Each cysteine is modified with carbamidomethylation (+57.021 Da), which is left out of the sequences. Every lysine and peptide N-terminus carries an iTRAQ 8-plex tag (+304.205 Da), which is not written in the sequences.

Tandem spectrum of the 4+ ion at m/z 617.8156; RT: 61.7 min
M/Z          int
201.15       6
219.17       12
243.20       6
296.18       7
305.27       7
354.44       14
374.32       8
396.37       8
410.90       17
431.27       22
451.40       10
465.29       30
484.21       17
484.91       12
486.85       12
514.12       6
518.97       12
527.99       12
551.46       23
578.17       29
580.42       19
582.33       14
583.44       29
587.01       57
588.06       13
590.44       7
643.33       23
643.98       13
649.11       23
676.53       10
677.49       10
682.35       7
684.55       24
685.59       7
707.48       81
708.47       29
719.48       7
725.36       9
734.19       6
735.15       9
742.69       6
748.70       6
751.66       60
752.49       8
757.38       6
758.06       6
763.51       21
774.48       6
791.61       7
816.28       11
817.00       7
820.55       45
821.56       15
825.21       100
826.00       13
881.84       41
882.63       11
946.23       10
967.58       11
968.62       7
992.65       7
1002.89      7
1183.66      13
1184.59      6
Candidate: CLELFSELAEDKENY [99%]
PTMs: only the fixed ones
Formula: C95[13C]14H170N24[15N]2O36S
Matched intensity: 61%
Bond coverage: 11 of 14
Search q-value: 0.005
Protein: Heat shock protein HSP 90-beta (Hsp90ab1, P34058)
Measured neutral mass: 2467.233 Da
Order taken from the database: D11-E13, N14-Y15
Matched peaks: 296.18 -> y2, 410.90 -> b4++, 465.29 -> b1, 486.85 -> y5++, 527.99 -> b6++, 551.46 -> y6++, 583.44 -> b7-H2O++, 587.01 -> y7++, 643.33 -> y8++, 649.11 -> b8++, 684.55 -> b9++, 707.48 -> b3, 708.47 -> b3 isotope, 751.66 -> y10++, 820.55 -> b4, 821.56 -> b4 isotope, 825.21 -> y11++, 881.84 -> y12++, 946.23 -> y13++, 967.58 -> b5, 968.62 -> b5 isotope, 1183.66 -> b7, 1184.59 -> b7 isotope

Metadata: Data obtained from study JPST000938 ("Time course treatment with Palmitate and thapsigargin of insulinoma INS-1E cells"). Organism(s): Rattus rattus. Protein digestion was performed with trypsin. The mass spectrometer used was LTQ Orbitrap Velos, with CID as the fragmentation method. The fragment scans are low resolution (about ±0.5 m/z).